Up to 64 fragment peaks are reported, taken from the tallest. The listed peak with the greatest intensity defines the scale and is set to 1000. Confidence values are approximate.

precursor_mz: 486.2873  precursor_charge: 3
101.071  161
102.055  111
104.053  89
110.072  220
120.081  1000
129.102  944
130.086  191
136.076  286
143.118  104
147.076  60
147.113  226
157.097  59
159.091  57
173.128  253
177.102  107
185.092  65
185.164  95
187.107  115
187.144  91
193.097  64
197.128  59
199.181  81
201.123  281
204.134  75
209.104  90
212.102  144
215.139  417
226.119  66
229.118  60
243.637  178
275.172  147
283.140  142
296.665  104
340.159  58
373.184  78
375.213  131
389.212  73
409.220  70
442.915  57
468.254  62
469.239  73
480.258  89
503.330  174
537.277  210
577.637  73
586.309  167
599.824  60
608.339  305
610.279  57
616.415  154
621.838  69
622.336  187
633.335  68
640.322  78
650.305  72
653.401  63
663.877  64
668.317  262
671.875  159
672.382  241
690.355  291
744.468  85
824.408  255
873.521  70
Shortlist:
1. LKDVQEQLSRLK: 99%
PTMs: none | Chemical formula: C63H113N19O20 | Monoisotopic mass: 1455.8409 Da | Mass error: -0.6 ppm | Share of listed intensity explained: 30% | Bond coverage: 7 of 11 | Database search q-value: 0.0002 | Protein: Rho-associated protein kinase 2 (ROCK2, O75116) | Position in protein: 996-1007 | Neutral mass: 1455.840 Da | Order taken from the database: D3-Q5, S9-L11
Fragment matches: 101.071 is Imm-Q, 102.055 is Imm-E, 129.102 is y1-H2O, 130.086 is y1-NH3, 147.113 is y1, 503.330 is y4, 599.824 is y10-NH3 2+, 608.339 is y10 2+, 616.415 is y5, 663.877 is y11-NH3 2+, 672.382 is y11 2+, 744.468 is y6, 824.408 is b7-NH3, 873.521 is y7
Apparently also in the isolation window: TVAHAGMVGFPNAGK/3 at m/z 486.25, with 201.123 is b2, 204.134 is y2, 275.172 is y3, 389.212 is y4, 409.220 is b4, 480.258 is b5, 537.277 is b6, 633.335 is y6, 668.317 is b7, 690.355 is y7

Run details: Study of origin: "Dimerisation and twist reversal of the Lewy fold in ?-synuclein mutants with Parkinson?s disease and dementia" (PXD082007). Organism: Homo sapiens. Conditions of this sample: material: brain; extract: sarkosyl-insoluble fraction; method: label-free LC-MS/MS, Q Exactive Plus. The digest was prepared with trypsin. Peptide fragmentation: HCD.